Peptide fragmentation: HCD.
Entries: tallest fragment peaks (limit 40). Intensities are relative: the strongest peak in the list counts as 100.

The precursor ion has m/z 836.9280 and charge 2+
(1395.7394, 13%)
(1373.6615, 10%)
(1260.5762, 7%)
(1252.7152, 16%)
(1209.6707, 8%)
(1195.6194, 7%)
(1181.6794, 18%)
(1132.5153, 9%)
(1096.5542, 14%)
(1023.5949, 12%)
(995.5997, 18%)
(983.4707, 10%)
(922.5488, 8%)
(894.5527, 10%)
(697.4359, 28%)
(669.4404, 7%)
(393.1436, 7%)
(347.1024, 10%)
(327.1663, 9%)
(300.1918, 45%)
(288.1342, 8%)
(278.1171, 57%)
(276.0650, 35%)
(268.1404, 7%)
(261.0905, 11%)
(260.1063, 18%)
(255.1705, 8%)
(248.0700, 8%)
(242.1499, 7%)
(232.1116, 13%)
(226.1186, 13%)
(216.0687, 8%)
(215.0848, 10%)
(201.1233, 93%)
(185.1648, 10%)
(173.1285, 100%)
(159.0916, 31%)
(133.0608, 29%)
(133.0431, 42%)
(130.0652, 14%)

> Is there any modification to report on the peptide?
Yes - carbamidomethylation on C13.

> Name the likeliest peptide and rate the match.
SLVLQRPQTWADC(cam)V
Confidence in the match: firm

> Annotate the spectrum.
immonium C(cam) at 133.0431; immonium W at 159.0916; a2 at 173.1285; b2 at 201.1233; int PQ at 226.1186; int LQ at 242.1499; int DC(cam)-CO at 248.0700; y2-H2O at 260.1063; int DC(cam) at 276.0650; y2 at 278.1171; int TW at 288.1342; b3 at 300.1918; int PQT at 327.1663; int ADC(cam) at 347.1024; y3 at 393.1436; a6 at 669.4404; b6 at 697.4359; a8 at 894.5527; b8 at 922.5488; a9 at 995.5997; b9 at 1023.5949; y9 at 1132.5153; a10 at 1181.6794; b10 at 1209.6707; y10 at 1260.5762; y11 at 1373.6615; b12 at 1395.7394

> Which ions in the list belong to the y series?
y2, y3, y9, y10 and y11.